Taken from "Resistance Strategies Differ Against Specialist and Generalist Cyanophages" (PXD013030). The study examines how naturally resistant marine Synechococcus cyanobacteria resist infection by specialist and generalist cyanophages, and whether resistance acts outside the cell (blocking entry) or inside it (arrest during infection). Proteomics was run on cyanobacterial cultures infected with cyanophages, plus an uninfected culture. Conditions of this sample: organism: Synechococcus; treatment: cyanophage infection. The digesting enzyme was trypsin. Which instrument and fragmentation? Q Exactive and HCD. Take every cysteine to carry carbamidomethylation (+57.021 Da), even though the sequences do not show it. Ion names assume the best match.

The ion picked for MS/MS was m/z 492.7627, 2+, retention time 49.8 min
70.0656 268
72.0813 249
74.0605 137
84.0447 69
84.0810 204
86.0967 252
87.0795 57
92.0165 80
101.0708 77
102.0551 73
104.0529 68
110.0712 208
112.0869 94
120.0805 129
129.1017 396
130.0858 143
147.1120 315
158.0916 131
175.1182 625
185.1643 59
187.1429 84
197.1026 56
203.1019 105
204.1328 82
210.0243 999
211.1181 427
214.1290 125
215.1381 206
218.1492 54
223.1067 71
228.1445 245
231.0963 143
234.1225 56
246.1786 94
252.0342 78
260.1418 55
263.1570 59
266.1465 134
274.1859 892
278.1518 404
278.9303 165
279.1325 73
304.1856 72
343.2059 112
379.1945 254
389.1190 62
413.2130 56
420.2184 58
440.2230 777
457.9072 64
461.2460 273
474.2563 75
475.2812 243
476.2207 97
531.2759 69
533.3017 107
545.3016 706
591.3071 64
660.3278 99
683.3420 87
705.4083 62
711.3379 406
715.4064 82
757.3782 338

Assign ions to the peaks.
y2 (274.1859), b4 (440.2230), y5 (545.3016), y1 (175.1182), b2-NH3 (211.1181), b7 (711.3379), y7 (757.3782), imm P (70.0656), y7^2+ (379.1945), imm V (72.0813), b2 (228.1445), y1-NH3 (158.0916), y6 (660.3278), imm R-NH3 (112.0869), a7 (683.3420), imm E (102.0551), imm E-H2O (84.0447)

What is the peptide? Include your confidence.
ARPN(deam)AAEVR [0.99]

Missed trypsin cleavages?
No, none.